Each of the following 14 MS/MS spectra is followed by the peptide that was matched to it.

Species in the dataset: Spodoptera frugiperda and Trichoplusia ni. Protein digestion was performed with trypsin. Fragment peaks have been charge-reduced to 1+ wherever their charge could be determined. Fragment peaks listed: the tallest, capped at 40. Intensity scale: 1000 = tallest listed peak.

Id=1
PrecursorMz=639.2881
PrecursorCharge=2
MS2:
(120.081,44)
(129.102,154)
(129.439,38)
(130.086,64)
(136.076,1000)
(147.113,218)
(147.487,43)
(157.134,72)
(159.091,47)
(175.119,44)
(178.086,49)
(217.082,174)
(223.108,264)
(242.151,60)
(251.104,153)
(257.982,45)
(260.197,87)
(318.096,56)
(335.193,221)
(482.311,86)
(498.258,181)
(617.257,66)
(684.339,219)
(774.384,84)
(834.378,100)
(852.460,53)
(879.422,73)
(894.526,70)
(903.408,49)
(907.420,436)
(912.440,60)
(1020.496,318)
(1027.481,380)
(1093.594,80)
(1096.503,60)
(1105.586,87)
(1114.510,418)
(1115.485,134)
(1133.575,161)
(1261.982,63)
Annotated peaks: y1+ = 147.113; y3+ = 335.193; y4+ = 498.258; y5+ = 684.339; y7+ = 912.440; y8+ = 1027.481; y9+ = 1114.510; b2+ = 251.104; y1-H2O+ = 129.102; y1-NH3+ = 130.086; y9-H2O+ = 1096.503; a2+ = 223.108; internal SDD = 318.096; imm Y = 136.076; imm W = 159.091
Peptide candidates: {"YSDDLWYSTK": "near certain, 99%"}
Monoisotopic mass: 1276.5612 Da
Error: +0.4 ppm
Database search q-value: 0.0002

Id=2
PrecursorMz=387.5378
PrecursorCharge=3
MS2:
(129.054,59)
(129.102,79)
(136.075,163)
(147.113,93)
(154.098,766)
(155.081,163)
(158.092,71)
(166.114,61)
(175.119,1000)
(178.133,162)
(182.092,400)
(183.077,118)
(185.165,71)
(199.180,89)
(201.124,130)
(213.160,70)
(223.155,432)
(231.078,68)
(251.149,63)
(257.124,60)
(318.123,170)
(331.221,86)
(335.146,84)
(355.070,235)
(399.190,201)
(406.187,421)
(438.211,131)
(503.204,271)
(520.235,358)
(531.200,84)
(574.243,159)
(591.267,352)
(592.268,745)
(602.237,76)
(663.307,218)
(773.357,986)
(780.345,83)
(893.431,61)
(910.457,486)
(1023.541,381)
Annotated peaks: y1+ = 175.119; y2+ = 331.221; y2++ = 166.114; y6++ = 399.190; y7+ = 910.457; y8+ = 1023.541; b2+ = 251.149; y1-NH3+ = 158.092; y6-NH3+ = 780.345; y7-NH3+ = 893.431; a2+ = 223.155; imm Y = 136.075
Peptide candidates: {"HIIGYMDRR": "near certain, 99%"}
Monoisotopic mass: 1159.5920 Da
Error: -0.4 ppm
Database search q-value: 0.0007

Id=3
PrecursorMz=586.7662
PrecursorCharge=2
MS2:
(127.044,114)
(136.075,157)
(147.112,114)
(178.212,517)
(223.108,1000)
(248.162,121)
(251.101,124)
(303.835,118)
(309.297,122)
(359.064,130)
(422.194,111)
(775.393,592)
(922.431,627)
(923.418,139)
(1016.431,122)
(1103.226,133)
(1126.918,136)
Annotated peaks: y1+ = 147.112; y2+ = 248.162; y7+ = 775.393; y8+ = 922.431; b2+ = 251.101; a2+ = 223.108; imm Y = 136.075
Peptide candidates: {"SYM(ox)GNNELTK": "very likely, 90%"}
Monoisotopic mass: 1171.5179 Da
Error: -0.1 ppm
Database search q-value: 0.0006

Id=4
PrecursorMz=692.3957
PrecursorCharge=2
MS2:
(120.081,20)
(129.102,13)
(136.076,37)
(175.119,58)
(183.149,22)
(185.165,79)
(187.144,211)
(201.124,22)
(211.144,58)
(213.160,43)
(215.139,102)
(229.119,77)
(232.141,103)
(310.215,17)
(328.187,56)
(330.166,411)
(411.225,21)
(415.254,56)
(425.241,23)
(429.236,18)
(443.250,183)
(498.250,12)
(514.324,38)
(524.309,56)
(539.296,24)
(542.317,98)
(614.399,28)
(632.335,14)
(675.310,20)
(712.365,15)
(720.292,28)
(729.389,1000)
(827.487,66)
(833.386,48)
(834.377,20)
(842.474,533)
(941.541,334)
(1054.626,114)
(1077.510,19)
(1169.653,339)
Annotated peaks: y1+ = 175.119; y2+ = 232.141; y6+ = 632.335; y7+ = 729.389; y8+ = 842.474; y9+ = 941.541; y10+ = 1054.626; y11+ = 1169.653; b2+ = 215.139; b3+ = 330.166; b4+ = 443.250; b5+ = 542.317; y7-NH3+ = 712.365; b4-H2O+ = 425.241; b5-H2O+ = 524.309; a2+ = 187.144; a4+ = 415.254; a5+ = 514.324; internal IP-CO = 183.149; internal LV-CO = 185.165; internal LD-CO = 201.124; internal IP = 211.144; internal LV = 213.160; internal LD = 229.119; internal VIP = 310.215; internal DLV = 328.187
Peptide candidates: {"TLDLVIPALTDGR": "near certain, 99%"}
Monoisotopic mass: 1382.7769 Da
Error: -0.1 ppm
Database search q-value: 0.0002

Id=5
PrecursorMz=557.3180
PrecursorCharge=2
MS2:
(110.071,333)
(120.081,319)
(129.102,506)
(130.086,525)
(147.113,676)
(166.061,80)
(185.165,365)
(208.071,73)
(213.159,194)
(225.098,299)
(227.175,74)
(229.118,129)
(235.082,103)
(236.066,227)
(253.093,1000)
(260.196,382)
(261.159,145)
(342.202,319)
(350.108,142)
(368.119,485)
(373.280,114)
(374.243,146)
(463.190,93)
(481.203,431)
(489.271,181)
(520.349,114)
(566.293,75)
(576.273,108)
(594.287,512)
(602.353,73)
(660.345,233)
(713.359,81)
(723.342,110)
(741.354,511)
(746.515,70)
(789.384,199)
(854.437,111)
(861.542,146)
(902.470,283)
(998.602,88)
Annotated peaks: y1+ = 147.113; y2+ = 260.196; y3+ = 373.280; y4+ = 520.349; y6+ = 746.515; y7+ = 861.542; y8+ = 998.602; b2+ = 253.093; b3+ = 368.119; b4+ = 481.203; b5+ = 594.287; b6+ = 741.354; b7+ = 854.437; y1-H2O+ = 129.102; y1-NH3+ = 130.086; b2-H2O+ = 235.082; b3-H2O+ = 350.108; b4-H2O+ = 463.190; b5-H2O+ = 576.273; b6-H2O+ = 723.342; a2+ = 225.098; a5+ = 566.293; a6+ = 713.359; internal LL = 227.175; internal DL = 229.118; internal LF = 261.159; internal DLL = 342.202; internal LLF = 374.243; internal DLLF = 489.271; imm H = 110.071; imm F = 120.081
Peptide candidates: {"DHDLLFLLK": "near certain, 99%"}
Monoisotopic mass: 1112.6230 Da
Error: -1.4 ppm
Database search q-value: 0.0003

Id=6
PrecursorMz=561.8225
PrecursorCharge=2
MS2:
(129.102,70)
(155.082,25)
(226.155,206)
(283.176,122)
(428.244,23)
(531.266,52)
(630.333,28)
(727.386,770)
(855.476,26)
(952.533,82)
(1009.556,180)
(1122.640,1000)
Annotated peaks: y7+ = 531.266; y8+ = 630.333; y9+ = 727.386; y10+ = 855.476; y10++ = 428.244; y11+ = 952.533; y12+ = 1009.556; parent+ = 1122.640; internal GP = 155.082; internal PK = 226.155; internal GPK = 283.176
Peptide candidates: {"IGPKPVGGGGAGR": "near certain, 99%"}
Monoisotopic mass: 1121.6305 Da
Error: -0.1 ppm
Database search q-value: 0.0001

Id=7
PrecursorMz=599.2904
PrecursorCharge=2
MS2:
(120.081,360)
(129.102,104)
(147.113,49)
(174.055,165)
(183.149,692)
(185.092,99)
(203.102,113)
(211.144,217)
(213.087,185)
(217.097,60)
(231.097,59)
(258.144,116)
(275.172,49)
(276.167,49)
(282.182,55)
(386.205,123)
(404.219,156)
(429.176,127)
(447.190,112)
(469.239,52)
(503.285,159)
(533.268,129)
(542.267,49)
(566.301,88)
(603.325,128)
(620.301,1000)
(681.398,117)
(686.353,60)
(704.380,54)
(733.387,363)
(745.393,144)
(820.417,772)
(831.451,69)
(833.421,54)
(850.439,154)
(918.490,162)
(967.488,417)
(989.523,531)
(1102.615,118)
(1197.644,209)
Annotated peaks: y2+ = 276.167; y4+ = 533.268; y5+ = 620.301; y6+ = 733.387; y7+ = 820.417; y8+ = 967.488; b2+ = 231.097; b2-H2O+ = 213.087; b4-H2O+ = 447.190; a2+ = 203.102; imm F = 120.081
Peptide candidates: {"ETFSLSEQTR": "near certain, 99%"}
Monoisotopic mass: 1196.5673 Da
Error: -0.9 ppm
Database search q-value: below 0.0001

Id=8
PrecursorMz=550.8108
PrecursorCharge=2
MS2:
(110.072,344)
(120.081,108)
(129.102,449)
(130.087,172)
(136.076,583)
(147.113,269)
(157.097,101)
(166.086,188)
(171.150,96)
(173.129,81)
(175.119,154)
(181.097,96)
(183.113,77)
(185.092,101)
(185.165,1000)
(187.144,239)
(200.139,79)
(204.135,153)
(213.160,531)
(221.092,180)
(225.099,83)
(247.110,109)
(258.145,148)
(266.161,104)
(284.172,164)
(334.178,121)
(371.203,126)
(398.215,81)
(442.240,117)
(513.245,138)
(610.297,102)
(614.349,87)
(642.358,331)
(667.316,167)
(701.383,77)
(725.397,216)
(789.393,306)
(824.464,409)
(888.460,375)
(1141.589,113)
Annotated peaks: y1+ = 147.113; y2+ = 284.172; y3+ = 371.203; y4+ = 442.240; y6+ = 642.358; y7+ = 789.393; y8+ = 888.460; b2+ = 213.160; y1-H2O+ = 129.102; y1-NH3+ = 130.087; y2-H2O+ = 266.161; y7-CH4SO+ = 725.397; y8-CH4SO+ = 824.464; a2+ = 185.165; internal SH = 225.099; internal VM(ox) = 247.110; imm H = 110.072
Peptide candidates: {"LVVM(ox)SLASHK": "near certain, 99%"}
Monoisotopic mass: 1099.6060 Da
Error: +1.0 ppm
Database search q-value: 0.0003

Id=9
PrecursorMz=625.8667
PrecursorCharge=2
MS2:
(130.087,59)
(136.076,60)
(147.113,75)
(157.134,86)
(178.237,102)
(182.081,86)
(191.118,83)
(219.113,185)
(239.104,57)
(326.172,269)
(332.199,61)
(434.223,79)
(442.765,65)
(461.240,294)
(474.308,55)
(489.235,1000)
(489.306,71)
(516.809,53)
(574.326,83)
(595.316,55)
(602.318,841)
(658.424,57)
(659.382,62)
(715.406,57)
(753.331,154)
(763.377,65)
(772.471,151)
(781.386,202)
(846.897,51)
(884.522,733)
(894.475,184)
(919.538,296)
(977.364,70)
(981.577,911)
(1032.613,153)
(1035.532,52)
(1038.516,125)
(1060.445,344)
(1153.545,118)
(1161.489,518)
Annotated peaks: y5+ = 659.382; y6+ = 772.471; y7+ = 919.538; y8+ = 1032.613; y8++ = 516.809; b2+ = 219.113; b3+ = 332.199; a2+ = 191.118
Peptide candidates: {"AFLFLNEIKR": "very likely, 90%"}
Monoisotopic mass: 1249.7183 Da
Error: +0.4 ppm
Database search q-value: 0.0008

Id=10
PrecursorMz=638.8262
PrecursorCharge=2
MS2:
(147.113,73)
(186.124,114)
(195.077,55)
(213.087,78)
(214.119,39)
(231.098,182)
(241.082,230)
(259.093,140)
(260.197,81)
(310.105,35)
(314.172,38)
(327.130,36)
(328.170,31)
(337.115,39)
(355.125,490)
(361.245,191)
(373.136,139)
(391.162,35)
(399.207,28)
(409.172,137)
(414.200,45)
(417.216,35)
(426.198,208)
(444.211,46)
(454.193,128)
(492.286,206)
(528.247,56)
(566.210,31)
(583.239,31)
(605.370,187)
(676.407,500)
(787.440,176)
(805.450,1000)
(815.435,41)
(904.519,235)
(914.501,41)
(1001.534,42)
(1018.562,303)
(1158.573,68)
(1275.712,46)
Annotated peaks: y1+ = 147.113; y2+ = 260.197; y3+ = 361.245; y4+ = 492.286; y5+ = 605.370; y6+ = 676.407; y7+ = 805.450; y8+ = 904.519; y9+ = 1018.562; b2+ = 259.093; b3+ = 373.136; y7-H2O+ = 787.440; y9-NH3+ = 1001.534; b2-H2O+ = 241.082; b3-H2O+ = 355.125; b4-H2O+ = 454.193; b5-H2O+ = 583.239; a2+ = 231.098; internal NV-CO = 186.124; internal NV = 214.119; internal EAL = 314.172; internal NVEA = 414.200; internal ALMT = 417.216
Peptide candidates: {"EENVEALMTLK": "near certain, 99%"}
Monoisotopic mass: 1275.6381 Da
Error: -0.2 ppm
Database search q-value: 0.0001

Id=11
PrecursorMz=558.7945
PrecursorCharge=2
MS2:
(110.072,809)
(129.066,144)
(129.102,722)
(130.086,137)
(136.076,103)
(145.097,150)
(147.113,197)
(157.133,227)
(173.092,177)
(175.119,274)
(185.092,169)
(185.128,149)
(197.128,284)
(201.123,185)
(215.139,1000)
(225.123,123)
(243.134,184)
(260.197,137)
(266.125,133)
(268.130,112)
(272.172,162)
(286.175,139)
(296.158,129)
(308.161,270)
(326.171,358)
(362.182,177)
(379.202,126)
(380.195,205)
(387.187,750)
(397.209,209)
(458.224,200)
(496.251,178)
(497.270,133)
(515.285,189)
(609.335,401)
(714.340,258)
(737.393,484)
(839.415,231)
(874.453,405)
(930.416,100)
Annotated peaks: y1+ = 175.119; y4+ = 496.251; y5+ = 609.335; y6+ = 737.393; y7+ = 874.453; b2+ = 243.134; b3+ = 380.195; b2-H2O+ = 225.123; b3-H2O+ = 362.182; a2+ = 215.139; internal IA-CO = 157.133; internal IA = 185.128; internal HQ = 266.125; imm H = 110.072; imm Y = 136.076
Peptide candidates: {"ELHQIASYR": "near certain, 99%"}
Monoisotopic mass: 1115.5724 Da
Error: +1.9 ppm
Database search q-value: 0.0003

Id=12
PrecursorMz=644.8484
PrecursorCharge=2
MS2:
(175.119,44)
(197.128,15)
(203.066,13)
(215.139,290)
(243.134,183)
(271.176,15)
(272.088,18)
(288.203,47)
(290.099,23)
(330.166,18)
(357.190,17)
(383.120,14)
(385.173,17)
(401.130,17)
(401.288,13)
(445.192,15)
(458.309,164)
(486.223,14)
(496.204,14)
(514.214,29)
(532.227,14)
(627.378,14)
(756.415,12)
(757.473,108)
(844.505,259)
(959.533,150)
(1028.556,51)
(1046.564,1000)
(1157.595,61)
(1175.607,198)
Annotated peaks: y1+ = 175.119; y2+ = 288.203; y3+ = 401.288; y4+ = 458.309; y6+ = 757.473; y7+ = 844.505; y8+ = 959.533; y9+ = 1046.564; y10+ = 1175.607; b2+ = 243.134; b3+ = 330.166; b4+ = 445.192; b5+ = 532.227; y2-NH3+ = 271.176; y9-H2O+ = 1028.556; y10-H2O+ = 1157.595; b5-H2O+ = 514.214; a2+ = 215.139; internal SD = 203.066; internal SDS-H2O = 272.088; internal SDS = 290.099; internal IWG = 357.190
Peptide candidates: {"LESDSIWGILR": "near certain, 99%"}
Monoisotopic mass: 1287.6823 Da
Error: -0.0 ppm
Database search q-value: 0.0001

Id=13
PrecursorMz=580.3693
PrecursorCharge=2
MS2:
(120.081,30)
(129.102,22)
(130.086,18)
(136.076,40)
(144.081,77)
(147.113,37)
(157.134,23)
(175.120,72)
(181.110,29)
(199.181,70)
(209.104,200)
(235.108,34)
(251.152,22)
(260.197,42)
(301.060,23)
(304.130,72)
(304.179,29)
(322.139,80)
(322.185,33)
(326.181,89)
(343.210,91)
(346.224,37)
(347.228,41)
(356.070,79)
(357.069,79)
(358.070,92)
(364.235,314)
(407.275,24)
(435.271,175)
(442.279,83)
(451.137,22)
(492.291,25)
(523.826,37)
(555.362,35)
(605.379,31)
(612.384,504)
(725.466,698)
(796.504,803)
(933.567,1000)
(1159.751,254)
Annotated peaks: y1+ = 175.120; y3+ = 343.210; y4+ = 442.279; y5+ = 555.362; y6+ = 612.384; y7+ = 725.466; y8+ = 796.504; y9+ = 933.567; y10++ = 523.826; b3+ = 364.235; b4+ = 435.271; b6+ = 605.379; y3-NH3+ = 326.181; b3-H2O+ = 346.224; a2+ = 199.181; a4+ = 407.275; internal HA-CO = 181.110; internal HA = 209.104; internal LH = 251.152
Peptide candidates: {"LLHALGLVPAR": "near certain, 99%"}
Monoisotopic mass: 1158.7237 Da
Error: +0.3 ppm
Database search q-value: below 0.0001

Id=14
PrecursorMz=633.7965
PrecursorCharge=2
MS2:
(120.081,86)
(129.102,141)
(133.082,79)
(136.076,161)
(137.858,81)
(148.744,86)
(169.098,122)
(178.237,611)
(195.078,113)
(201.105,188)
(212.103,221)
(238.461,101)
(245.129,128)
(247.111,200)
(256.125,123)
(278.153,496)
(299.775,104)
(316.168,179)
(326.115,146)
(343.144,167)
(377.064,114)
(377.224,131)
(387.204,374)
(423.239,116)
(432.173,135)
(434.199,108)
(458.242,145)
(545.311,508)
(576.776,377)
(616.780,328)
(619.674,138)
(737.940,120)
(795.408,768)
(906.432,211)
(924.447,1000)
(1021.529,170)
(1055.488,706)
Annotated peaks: y2+ = 278.153; y3+ = 377.224; y5+ = 545.311; y7+ = 795.408; y8+ = 924.447; y9+ = 1055.488; y10++ = 576.776; b2+ = 212.103; b3+ = 343.144; y1-H2O+ = 129.102; y8-H2O+ = 906.432; b2-NH3+ = 195.078; b3-NH3+ = 326.115; internal PA = 169.098; imm Y = 136.076
Peptide candidates: {"NPMEYSPAVMK": "near certain, 99%"}
Monoisotopic mass: 1265.5784 Da
Error: +0.0 ppm
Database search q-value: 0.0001